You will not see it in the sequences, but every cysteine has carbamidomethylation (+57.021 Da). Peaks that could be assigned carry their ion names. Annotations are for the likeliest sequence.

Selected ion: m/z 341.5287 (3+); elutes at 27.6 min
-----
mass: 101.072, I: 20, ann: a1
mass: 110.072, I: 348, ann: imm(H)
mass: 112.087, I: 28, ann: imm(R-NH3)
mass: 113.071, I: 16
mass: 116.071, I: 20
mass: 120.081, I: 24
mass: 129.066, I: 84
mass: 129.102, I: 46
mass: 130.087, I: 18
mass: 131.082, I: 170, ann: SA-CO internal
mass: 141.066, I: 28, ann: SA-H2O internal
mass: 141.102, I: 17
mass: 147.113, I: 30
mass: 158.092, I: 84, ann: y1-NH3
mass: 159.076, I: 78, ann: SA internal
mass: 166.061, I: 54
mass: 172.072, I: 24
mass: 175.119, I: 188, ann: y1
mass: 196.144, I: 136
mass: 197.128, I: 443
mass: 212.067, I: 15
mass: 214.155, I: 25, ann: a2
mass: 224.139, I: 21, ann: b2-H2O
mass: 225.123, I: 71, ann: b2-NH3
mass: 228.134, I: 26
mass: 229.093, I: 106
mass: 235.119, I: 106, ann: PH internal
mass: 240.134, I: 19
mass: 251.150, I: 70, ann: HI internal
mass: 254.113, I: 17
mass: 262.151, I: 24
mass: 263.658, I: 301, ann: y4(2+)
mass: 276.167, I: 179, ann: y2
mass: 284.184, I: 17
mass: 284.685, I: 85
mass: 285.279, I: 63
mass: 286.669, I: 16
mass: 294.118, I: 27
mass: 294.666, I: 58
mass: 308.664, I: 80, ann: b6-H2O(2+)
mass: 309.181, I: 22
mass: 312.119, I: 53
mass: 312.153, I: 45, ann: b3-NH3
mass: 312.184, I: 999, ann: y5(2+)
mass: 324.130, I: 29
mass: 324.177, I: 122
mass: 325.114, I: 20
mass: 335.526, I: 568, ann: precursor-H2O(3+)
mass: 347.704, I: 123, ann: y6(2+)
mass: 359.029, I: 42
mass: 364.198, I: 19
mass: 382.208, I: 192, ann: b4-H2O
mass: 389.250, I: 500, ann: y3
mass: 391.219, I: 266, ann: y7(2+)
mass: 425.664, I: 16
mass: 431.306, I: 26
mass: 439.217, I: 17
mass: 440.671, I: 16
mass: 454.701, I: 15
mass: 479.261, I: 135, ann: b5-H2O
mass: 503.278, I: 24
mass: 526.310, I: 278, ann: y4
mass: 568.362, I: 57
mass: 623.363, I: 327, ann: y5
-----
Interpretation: QLSAPHITR [confident]
PTMs: none
Molecular formula: C44H75N15O13
Bond coverage: 7 of 8
Protein: Protein FAM83G (FAM83G, A6ND36)
Location: 648-656
Order not shown by the fragments: Q1-L2

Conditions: This one is from Homo sapiens. Peptides were generated by digestion with trypsin. Fragmented by HCD.